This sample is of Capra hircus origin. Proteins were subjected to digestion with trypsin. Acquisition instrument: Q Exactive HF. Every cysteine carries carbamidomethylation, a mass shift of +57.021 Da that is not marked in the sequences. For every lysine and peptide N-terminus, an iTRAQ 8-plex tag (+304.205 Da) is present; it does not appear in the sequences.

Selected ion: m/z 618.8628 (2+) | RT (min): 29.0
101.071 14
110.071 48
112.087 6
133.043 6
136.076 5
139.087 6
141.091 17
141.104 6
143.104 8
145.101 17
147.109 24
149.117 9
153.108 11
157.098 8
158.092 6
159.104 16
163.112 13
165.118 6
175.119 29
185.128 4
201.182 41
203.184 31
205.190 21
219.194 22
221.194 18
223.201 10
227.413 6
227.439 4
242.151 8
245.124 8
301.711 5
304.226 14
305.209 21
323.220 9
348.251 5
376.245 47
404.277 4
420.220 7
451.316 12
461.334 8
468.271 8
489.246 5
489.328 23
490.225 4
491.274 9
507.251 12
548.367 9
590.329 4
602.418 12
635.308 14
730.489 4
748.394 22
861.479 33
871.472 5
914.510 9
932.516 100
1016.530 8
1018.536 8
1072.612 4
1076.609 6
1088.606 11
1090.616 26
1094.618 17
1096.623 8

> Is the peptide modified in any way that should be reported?
None.

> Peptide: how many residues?
Peptide length = 9 residues.

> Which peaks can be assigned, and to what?
175.119  y1+ +R
420.220  y4+ +SAS
507.251  y5+ +S
635.308  y6+ +Q
748.394  y7+ +L
861.479  y8+ +L
489.328  b2+ +AL
602.418  b3+ +L
158.092  y1-NH3+
245.124  y2-NH3+
489.246  y5-H2O+
490.225  y5-NH3+
348.251  a1+
461.334  a2+
101.071  imm Q
112.087  imm R-NH3

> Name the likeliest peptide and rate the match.
- ALLQSSASR, probability 0.99

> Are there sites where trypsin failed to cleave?
It has none.

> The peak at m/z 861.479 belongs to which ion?
m/z 861.479 represents y8+, namely the last 8 residues (LLQSSASR), charge 1+.

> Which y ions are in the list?
y1, y4, y5, y6, y7 and y8.